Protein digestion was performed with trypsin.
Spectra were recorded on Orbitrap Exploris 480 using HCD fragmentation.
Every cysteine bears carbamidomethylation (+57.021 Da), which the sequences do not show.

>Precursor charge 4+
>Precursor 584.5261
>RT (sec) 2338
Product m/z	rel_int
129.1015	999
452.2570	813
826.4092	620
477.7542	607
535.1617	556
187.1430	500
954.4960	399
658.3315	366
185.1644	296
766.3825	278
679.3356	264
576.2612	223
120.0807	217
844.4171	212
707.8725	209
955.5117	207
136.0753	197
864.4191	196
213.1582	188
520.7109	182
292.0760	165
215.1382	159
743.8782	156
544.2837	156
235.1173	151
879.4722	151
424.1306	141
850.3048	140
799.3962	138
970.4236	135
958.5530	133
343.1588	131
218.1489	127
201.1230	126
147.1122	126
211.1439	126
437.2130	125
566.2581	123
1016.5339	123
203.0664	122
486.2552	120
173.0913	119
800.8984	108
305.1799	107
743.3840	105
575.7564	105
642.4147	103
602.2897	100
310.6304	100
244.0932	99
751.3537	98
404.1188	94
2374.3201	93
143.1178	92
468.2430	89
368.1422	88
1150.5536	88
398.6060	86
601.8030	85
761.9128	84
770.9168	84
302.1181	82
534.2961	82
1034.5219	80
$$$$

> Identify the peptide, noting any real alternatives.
{"MCDQISDAVLDAHLAQDPHAK": "99%"}

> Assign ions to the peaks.
129.1015,y(1)-18
147.1122,y(1)
201.1230,y(2)-17
218.1489,y(2)
292.0760,b(2)
404.1188,internal-CDQ
437.2130,internal-LDAH
452.2570,y(4)
535.1617,b(4)
544.2837,y(10)^2
601.8030,y(11)^2
658.3315,y(12)^2
707.8725,y(13)^2
743.3840,y(14)^2
766.3825,y(7)
800.8984,y(15)^2
844.4171,y(16)^2
850.3048,b(7)
879.4722,y(8)
1016.5339,y(9)